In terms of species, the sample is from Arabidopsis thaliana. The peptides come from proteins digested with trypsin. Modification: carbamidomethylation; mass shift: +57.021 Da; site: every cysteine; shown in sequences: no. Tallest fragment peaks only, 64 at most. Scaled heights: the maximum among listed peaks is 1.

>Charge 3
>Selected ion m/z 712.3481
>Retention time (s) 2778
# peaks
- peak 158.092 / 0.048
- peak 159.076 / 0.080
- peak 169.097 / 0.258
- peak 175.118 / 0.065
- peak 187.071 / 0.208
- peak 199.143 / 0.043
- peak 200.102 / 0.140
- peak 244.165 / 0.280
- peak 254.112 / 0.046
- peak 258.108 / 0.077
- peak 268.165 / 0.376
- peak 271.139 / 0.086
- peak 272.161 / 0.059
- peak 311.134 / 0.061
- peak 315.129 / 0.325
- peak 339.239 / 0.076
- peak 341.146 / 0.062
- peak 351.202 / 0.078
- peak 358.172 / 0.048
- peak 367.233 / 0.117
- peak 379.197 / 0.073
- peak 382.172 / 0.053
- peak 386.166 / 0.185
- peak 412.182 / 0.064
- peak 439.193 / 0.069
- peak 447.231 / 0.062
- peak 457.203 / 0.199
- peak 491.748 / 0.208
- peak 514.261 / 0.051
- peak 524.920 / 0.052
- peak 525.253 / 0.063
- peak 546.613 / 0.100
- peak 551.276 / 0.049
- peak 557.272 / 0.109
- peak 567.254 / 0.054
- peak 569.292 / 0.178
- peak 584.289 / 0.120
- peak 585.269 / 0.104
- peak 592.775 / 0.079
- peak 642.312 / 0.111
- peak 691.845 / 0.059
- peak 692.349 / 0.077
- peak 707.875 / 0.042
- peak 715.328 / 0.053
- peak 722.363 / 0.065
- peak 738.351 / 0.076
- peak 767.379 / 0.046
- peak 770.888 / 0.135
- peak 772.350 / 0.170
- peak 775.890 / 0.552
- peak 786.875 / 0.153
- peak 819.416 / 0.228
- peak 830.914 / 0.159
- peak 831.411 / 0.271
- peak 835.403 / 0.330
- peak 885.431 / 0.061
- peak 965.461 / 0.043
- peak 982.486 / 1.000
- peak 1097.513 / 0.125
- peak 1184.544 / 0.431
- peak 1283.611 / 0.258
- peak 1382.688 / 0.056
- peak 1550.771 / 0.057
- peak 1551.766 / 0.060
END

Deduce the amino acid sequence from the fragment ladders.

The precursor is at m/z 712.3481, its charge is 3+, and its neutral mass is 2134.022 Da.

Starting from water plus a proton (19.018), the y series reads from the C-terminus:
y1 175.118: +156.100 = R
y 447.231: +272.113 = a stretch of undetermined residues
y 584.289: +137.058 = H
y 715.328: +131.039 = M
y 772.350: +57.022 = G
y 885.431: +113.081 = L/I
y 982.486: +97.055 = P
y 1097.513: +115.027 = D
y 1184.544: +87.031 = S
y 1283.611: +99.067 = V
y 1382.688: +99.077 = V
y 1550.771: +168.083 = maybe A + P; order not shown
Delta mass, final y ion to intact peptide (MH+): 584.26 = a stretch of undetermined residues

Series: b; read from: N-terminus; start: a proton (1.007):
b 187.071: +186.064 = maybe W, or A + D, or E + G; order not shown
b 315.129: +128.058 = Q
b 386.166: +71.037 = A
b 457.203: +71.037 = A

Between the cleavages of b 457.203 and y 1550.771, by the precursor mass: 128.06 = Q

What the steps support is <186.064>QAAQ<168.083>VVSDPLGMH<272.113>R; they leave the rest open. L = Leu or Ile.

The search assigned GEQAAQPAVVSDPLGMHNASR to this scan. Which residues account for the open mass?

The gap of 186.064 is GE, calculated 186.064.
The gap of 168.083 is PA, calculated 168.090.
The gap of 272.113 is NAS, calculated 272.112.
The peptide's calculated mass is 2134.023 Da.

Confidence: 0.99
Identified fragments:
158.09  y1-NH3
159.08  a2
169.10  int PA
175.12  y1
187.07  b2
199.14  int VV
200.10  int QA
258.11  int EQ
268.17  int PAV
271.14  int QAA
315.13  b3
358.17  y6(2+)
367.23  int PAVV
386.17  b4
439.19  b5-H2O
447.23  y4
457.20  b5
491.75  y9(2+)
567.25  b6-H2O
569.29  int PAVVSD
584.29  y5
592.78  y11(2+)
642.31  y12(2+)
691.85  y13(2+)
692.35  y13(2+) M+1
715.33  y6
767.38  y15-NH3(2+)
772.35  y7
775.89  y15(2+)
830.91  y16-H2O(2+)
831.41  y16-NH3(2+)
885.43  y8
965.46  y9-NH3
982.49  y9
1097.51  y10
1184.54  y11
1283.61  y12
1382.69  y13
1550.77  y15
1551.77  y15 M+1